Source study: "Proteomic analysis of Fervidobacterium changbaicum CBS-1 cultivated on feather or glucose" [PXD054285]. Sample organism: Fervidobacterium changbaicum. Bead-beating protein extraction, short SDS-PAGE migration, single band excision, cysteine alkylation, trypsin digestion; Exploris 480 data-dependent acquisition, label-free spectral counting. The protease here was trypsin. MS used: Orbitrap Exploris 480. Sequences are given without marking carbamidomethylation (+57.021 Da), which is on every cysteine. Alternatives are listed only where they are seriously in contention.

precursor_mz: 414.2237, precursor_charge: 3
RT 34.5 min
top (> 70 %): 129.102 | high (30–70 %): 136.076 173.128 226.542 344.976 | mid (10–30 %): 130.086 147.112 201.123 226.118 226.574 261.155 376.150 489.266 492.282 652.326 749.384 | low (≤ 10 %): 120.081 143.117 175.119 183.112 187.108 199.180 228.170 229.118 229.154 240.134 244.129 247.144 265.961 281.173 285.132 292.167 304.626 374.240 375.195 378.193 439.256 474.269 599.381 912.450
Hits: {"TVKYPYDLNK": "99%"}
Mods: none
Chemical formula: C58H89N13O17
Theoretical neutral mass: 1239.6499 Da
Mass error: -0.5 ppm
Intensity explained: 69%
Backbone bonds with an ion: 8 of 9
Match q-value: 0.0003
Measured neutral mass: 1239.649 Da
Peptide ends: one end was not made by the enzyme
Stretches of unproven order: T1-V2
Fragment annotation:
y1 +K: 147.112
y2 +N: 261.155
y3 +L: 374.240
y4 +D: 489.266
y5 +Y: 652.326
y6 +P: 749.384
y6^2+: 375.195
y7 +Y: 912.450
b2 +TV: 201.123
b4 +KY: 492.282
y1-H2O: 129.102
y1-NH3: 130.086
y2-NH3: 244.129
b2-H2O: 183.112
b4-H2O: 474.269
a2: 173.128
internal VK: 228.170
internal DL: 229.118
internal KY: 292.167
internal PYD: 376.150
immonium Y: 136.076